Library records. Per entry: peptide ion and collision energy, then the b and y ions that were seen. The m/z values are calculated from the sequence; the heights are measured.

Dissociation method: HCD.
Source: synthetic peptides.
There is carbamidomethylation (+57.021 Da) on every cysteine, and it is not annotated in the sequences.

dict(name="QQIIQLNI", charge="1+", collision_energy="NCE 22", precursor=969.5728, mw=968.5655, moz=[257.124, 359.229, 370.208, 483.293, 487.287, 600.372, 611.351, 713.456, 724.435, 838.478, 841.514], height=[14, 6, 32, 56, 37, 28, 66, 15, 100, 50, 3], assignment=["b2", "y3", "b3", "b4", "y4", "y5", "b5", "y6", "b6", "b7", "y7"])

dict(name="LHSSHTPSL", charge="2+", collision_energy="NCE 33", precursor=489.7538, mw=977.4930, moz=[110.071, 132.102, 219.134, 251.150, 281.640, 316.187, 332.164, 338.182, 380.690, 417.234, 424.206, 425.214, 433.212, 554.293, 562.273, 641.325, 663.321, 728.357, 847.406, 865.416], height=[20, 5, 19, 82, 7, 100, 10, 9, 2, 16, 62, 4, 32, 3, 15, 2, 28, 23, 4, 6], assignment=["imm H", "y1", "y2", "b2", "b5 2+", "y3", "b6 2+", "b3", "b7 2+", "y4", "b8 2+", "b4", "y8 2+", "y5", "b5", "y6", "b6", "y7", "b8", "y8"])

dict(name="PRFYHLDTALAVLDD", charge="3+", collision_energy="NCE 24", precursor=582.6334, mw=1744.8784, moz=[134.045, 201.118, 249.072, 362.156, 515.759, 551.277, 564.293, 607.819, 643.338, 692.872, 749.414, 806.928], height=[9, 3, 28, 10, 4, 14, 4, 24, 100, 58, 10, 4], assignment=["y1", "b3 2+", "y2", "y3", "b8 2+", "b9 2+", "b4", "b10 2+", "b11 2+", "b12 2+", "b13 2+", "b14 2+"])

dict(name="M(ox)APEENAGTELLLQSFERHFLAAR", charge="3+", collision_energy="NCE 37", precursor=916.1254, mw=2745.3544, moz=[175.119, 219.080, 246.156, 316.133, 317.193, 430.277, 435.756, 445.175, 577.346, 617.328, 681.357, 714.405, 737.899, 794.441, 850.983, 870.506, 915.505, 966.029, 994.539, 999.548, 1030.058, 1087.079, 1151.601, 1216.122, 1264.648], height=[55, 33, 6, 7, 11, 9, 13, 4, 11, 7, 11, 30, 16, 20, 35, 14, 19, 22, 100, 7, 54, 58, 54, 33, 77], assignment=["y1", "b2", "y2", "b3", "y3", "y4", "y7 2+", "b4", "y5", "y10 2+", "y11 2+", "y6", "y12 2+", "y13 2+", "y14 2+", "y7", "y15 2+", "y16 2+", "y17 2+", "y8", "y18 2+", "y19 2+", "y20 2+", "y21 2+", "y22 2+"])

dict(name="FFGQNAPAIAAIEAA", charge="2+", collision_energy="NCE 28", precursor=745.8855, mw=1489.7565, moz=[161.092, 290.135, 665.304, 826.467, 833.394, 946.478, 1017.515, 1088.552, 1196.627], height=[35, 20, 18, 19, 27, 38, 29, 100, 20], assignment=["y2", "y3", "b6", "y9", "b8", "b9", "b10", "b11", "y13"])

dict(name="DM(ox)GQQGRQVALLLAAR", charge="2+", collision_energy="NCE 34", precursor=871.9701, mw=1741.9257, moz=[175.119, 246.156, 317.193, 430.277, 543.361, 544.251, 600.793, 648.399, 657.335, 727.482, 740.939, 814.457, 826.551, 954.609], height=[100, 13, 22, 22, 19, 19, 19, 13, 13, 28, 18, 53, 13, 35], assignment=["y1", "y2", "y3", "y4", "y5", "b10 2+", "b11 2+", "y12 2+", "b12 2+", "y7", "y14 2+", "y15 2+", "y8", "y9"])

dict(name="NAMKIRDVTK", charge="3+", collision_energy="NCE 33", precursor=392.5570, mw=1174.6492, moz=[147.113, 186.087, 248.160, 347.229, 366.224, 430.272, 495.792, 531.310, 618.357, 731.441, 859.536], height=[100, 11, 26, 18, 15, 27, 42, 33, 10, 38, 16], assignment=["y1", "b2", "y2", "y3", "y6 2+", "y7 2+", "y8 2+", "y9 2+", "y5", "y6", "y7"])

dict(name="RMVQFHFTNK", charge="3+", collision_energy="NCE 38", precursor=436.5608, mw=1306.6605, moz=[147.113, 258.142, 261.156, 288.149, 362.203, 387.217, 400.205, 509.272, 515.276, 646.331, 662.344, 799.403], height=[42, 10, 19, 27, 14, 43, 23, 12, 79, 12, 100, 23], assignment=["y1", "b4 2+", "y2", "b2", "y3", "b3", "b6 2+", "y4", "b4", "y5", "b5", "b6"])